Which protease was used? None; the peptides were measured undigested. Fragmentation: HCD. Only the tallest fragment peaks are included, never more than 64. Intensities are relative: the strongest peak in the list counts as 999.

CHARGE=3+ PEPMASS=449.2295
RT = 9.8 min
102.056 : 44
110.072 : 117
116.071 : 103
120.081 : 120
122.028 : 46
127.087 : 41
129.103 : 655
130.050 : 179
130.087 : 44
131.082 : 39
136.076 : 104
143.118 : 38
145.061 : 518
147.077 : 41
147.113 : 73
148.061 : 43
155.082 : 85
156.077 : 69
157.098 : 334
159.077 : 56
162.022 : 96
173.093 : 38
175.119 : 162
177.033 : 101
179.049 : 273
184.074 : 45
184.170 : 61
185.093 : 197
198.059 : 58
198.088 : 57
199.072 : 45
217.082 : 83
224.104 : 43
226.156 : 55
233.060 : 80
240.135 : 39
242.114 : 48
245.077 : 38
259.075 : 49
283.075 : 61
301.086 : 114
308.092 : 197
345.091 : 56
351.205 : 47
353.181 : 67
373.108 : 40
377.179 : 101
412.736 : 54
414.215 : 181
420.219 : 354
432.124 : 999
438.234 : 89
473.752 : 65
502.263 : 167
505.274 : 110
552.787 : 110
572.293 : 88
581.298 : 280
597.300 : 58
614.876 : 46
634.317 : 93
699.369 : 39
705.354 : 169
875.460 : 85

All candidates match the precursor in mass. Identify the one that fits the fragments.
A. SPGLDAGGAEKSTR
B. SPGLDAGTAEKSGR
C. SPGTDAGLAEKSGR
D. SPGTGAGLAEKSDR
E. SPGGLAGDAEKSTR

D - SPGTGAGLAEKSDR. Matched b and y ions: 5 for A, 5 for B, 6 for C, 14 for D and 5 for E.

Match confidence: 0.99
Peak assignments: 175.119 -> y1, 377.179 -> y3, 505.274 -> y4, 634.317 -> y5, 705.354 -> y6, 353.181 -> y6++, 875.460 -> y8, 438.234 -> y8++, 473.752 -> y9++, 502.263 -> y10++, 552.787 -> y11++, 581.298 -> y12++, 420.219 -> y13+++, 185.093 -> b2, 242.114 -> b3, 572.293 -> y12-H2O++, 224.104 -> b3-H2O, 157.098 -> a2, 102.056 -> imm(E)